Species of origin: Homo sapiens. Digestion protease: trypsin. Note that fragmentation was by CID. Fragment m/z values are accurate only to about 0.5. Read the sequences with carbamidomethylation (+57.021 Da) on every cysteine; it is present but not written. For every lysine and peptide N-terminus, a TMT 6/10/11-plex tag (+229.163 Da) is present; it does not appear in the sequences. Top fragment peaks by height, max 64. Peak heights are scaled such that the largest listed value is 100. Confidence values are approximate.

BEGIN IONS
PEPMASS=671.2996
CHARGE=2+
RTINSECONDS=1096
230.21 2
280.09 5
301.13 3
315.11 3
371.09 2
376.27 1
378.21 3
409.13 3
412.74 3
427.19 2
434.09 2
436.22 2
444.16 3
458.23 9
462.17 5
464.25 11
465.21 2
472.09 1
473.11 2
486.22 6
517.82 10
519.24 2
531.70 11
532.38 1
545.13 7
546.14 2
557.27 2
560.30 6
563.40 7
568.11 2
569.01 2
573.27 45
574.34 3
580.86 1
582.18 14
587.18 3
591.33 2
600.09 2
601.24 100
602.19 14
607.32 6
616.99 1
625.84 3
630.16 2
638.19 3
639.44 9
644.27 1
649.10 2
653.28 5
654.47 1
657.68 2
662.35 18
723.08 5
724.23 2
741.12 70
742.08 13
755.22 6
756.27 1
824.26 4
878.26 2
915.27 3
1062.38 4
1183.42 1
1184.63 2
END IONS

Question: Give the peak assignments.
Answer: 280.09 (y(2)), 427.19 (y(3)), 587.18 (y(4)), 741.12 (y(6)), 878.26 (y(7)), 301.13 (b(1)), 464.25 (b(2)), 601.24 (b(3)), 755.22 (b(5)), 915.27 (b(6)), 458.23 (b(6) 2+), 1062.38 (b(7)), 531.70 (b(7) 2+), 582.18 (b(8) 2+), 409.13 (y(3)-H2O), 569.01 (y(4)-H2O), 723.08 (y(6)-H2O), 573.27 (a(3)), 662.35 (parent-H2O 2+), 465.21 (b(2) isotope), 602.19 (b(3) isotope), 724.23 (y(6)-H2O isotope), 742.08 (y(6) isotope), 756.27 (b(5) isotope)

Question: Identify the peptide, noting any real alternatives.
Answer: AYHPGCFTC
Conf.: very high, 99%

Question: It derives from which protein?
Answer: Thyroid receptor-interacting protein 6 (TRIP6, Q15654), residues 357 to 365.

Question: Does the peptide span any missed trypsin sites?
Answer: The peptide contains none.